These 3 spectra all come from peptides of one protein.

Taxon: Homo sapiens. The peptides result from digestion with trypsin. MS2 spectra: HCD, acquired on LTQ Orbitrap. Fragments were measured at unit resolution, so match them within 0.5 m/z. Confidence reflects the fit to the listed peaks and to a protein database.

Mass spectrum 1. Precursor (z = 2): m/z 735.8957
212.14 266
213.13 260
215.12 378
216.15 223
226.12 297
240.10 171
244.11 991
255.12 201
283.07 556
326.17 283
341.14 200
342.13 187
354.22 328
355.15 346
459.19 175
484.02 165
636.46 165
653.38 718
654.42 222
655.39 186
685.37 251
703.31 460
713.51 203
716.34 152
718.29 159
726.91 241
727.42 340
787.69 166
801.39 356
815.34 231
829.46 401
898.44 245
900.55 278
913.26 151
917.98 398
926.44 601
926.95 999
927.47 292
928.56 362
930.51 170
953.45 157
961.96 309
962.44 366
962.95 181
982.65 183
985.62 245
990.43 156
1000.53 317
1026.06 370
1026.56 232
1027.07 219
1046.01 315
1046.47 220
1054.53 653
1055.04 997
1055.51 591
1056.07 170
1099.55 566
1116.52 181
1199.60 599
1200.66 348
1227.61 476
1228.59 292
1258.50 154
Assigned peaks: 244.11 -> y2 +PK | 459.19 -> b4 | 716.34 -> b7 +TVG | 829.46 -> b8 +I | 928.56 -> b9 +V | 985.62 -> b10 +G | 1099.55 -> b11 +N | 1227.61 -> b12 +Q | 226.12 -> y2-18 | 354.22 -> y3-18 | 726.91 -> p-18^2 | 1228.59 -> b12 M+1
Putative peptide: MNGRTVGIVGNQPK [very high]

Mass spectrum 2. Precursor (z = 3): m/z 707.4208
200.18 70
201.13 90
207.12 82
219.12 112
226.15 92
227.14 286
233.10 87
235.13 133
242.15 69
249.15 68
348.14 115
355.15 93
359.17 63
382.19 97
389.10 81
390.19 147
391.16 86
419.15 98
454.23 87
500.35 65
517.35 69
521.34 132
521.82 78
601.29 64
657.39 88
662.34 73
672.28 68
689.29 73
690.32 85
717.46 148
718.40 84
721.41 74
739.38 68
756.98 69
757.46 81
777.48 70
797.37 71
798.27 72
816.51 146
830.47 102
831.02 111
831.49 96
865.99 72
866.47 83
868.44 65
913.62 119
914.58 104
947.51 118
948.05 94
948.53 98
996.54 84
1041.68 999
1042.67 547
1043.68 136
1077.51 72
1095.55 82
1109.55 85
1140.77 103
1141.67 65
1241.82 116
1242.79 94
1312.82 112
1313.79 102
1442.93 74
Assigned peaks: 517.35 -> y4 | 717.46 -> y6 +TV | 359.17 -> y6^2 | 816.51 -> y7 +V | 1041.68 -> y9 +PK | 521.34 -> y9^2 | 348.14 -> y9^3 | 1140.77 -> y10 +V | 1241.82 -> y11 +T | 1312.82 -> y12 +A | 657.39 -> y12^2 | 721.41 -> y13^2 +E | 757.46 -> y14^2 +A | 830.47 -> y15^2 +F | 866.47 -> y16^2 +A | 947.51 -> y17^2 +Y | 227.14 -> b2 +LL | 390.19 -> b3 +Y | 500.35 -> y4-17 | 662.34 -> b6-17 | 718.40 -> y6 M+1 | 1042.67 -> y9 M+1 | 1141.67 -> y10 M+1 | 1242.79 -> y11 M+1 | 1313.79 -> y12 M+1
Putative peptide: LLYAFAEATVPKVTVITRK [very high]

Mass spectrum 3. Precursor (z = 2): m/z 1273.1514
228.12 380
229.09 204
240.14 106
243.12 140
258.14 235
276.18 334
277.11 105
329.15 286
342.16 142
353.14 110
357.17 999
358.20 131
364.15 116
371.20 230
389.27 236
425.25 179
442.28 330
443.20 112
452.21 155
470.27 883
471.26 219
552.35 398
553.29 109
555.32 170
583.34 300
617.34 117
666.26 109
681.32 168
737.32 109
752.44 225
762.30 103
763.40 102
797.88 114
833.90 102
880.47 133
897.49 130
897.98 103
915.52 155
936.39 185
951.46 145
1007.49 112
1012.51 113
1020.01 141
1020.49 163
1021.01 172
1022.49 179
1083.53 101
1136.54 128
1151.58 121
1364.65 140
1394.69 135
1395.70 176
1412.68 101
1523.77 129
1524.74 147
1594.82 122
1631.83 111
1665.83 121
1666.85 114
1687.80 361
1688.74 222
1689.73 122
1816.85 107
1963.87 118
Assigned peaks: 276.18 -> y2 +EK | 389.27 -> y3 +I | 552.35 -> y4 +Y | 681.32 -> y5 +E | 752.44 -> y6 +A | 880.47 -> y7 +Q | 951.46 -> y8 +A | 1022.49 -> y9 +A | 1151.58 -> y10 +E | 1364.65 -> y12 +NV | 1687.80 -> y15 +GHE | 228.12 -> b3 +GAV | 357.17 -> b4 +E | 470.27 -> b5 +I | 583.34 -> b6 +I | 915.52 -> b9 +FKG | 1394.69 -> b13 | 1523.77 -> b14 +E | 1594.82 -> b15 +A | 797.88 -> b15^2 | 1665.83 -> b16 +A | 258.14 -> y2-18 | 371.20 -> y3-18 | 452.21 -> b5-18 | 897.49 -> b9-18 | 329.15 -> a4 | 442.28 -> a5 | 555.32 -> a6 | 358.20 -> b4 M+1 | 471.26 -> b5 M+1 | 553.29 -> y4 M+1 | 1524.74 -> b14 M+1 | 1666.85 -> b16 M+1 | 1688.74 -> y15 M+1
Putative peptide: GAVEIIFKGHENVEAAQAEYIEK [very high]

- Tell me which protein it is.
  Propionyl-CoA carboxylase beta chain, mitochondrial (PCCB, P05166).

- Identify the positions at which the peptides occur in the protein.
  MNGRTVGIVGNQPK (347-360), LLYAFAEATVPKVTVITRK (415-433), GAVEIIFKGHENVEAAQAEYIEK (467-489).

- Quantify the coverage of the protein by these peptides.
  They account for 56 of the protein's 539 residues (10%).